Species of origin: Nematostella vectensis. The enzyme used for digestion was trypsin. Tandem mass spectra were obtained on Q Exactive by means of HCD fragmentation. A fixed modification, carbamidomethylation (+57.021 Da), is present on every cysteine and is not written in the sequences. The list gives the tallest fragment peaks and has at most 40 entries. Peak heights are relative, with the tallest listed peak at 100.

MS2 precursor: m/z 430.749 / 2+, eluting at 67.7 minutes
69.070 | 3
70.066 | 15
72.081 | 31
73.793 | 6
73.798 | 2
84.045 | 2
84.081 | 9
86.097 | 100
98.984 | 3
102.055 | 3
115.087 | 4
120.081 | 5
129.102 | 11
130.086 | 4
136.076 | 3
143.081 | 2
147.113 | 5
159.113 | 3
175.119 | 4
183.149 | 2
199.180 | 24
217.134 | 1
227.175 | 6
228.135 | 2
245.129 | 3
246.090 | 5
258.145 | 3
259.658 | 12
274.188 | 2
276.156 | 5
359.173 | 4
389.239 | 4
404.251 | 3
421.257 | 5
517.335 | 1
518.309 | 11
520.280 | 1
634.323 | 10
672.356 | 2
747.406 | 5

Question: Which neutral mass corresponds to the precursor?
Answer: Multiplying (m/z − 1.00728) by 2 gives a neutral mass of 859.483 Da.

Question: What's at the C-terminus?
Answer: K = lysine.

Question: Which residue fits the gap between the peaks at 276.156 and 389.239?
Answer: It works out to 113.083, which fits leucine or isoleucine (L/I) (residue mass 113.084).

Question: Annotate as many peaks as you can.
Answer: {"y_1 +K": 147.113, "y_2 +E": 276.156, "y_3 +L": 389.239, "y_4 +M": 520.280, "y_5 +N": 634.323, "y_6 +L": 747.406, "b_2 +IL": 227.175, "y_1-18": 129.102, "y_1-17": 130.086, "y_2-18": 258.145, "a_2": 199.180, "LN internal": 228.135, "NM internal": 246.090, "LNM internal": 359.173, "Imm-E-18": 84.045, "Imm-K-17": 84.081, "Imm-L/I": 86.097, "Imm-E": 102.055}

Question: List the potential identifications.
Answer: ILNMLEK - almost certain, 99%

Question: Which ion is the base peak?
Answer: The peak at m/z 86.097 is Imm-L/I: the immonium ion of leucine or isoleucine.

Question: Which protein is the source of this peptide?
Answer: rRNA-processing protein EFG1 (NEMVEDRAFT_v1g248502, A7T1E9), residues 55 to 61.

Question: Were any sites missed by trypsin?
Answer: There are none.

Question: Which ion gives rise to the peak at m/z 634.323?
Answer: What appears at m/z 634.323 is y_5, namely the last 5 residues (NMLEK), charge 1+.